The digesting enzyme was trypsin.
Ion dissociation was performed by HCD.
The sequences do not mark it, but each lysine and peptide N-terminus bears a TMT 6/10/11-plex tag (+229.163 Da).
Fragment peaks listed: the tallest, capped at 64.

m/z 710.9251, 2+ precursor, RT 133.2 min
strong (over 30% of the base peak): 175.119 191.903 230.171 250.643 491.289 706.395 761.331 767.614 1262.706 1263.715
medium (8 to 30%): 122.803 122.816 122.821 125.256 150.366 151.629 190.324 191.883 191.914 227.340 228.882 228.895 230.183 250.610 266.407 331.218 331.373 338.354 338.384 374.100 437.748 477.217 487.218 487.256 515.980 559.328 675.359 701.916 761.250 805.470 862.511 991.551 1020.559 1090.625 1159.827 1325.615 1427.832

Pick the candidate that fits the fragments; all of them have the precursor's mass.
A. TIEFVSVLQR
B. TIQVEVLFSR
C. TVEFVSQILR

C - TVEFVSQILR. The b and y ions that match come to 3 for A, 3 for B and 9 for C.

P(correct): 0.99
What each peak is: y1 +R at 175.119 | y7 at 862.511 | y8 +E at 991.551 | y9 +V at 1090.625 | b1 +T at 331.218 | b3 +VE at 559.328 | b4 +F at 706.395 | b5 +V at 805.470 | b7 +SQ at 1020.559 | parent-H2O++ at 701.916 | whole tag at 230.171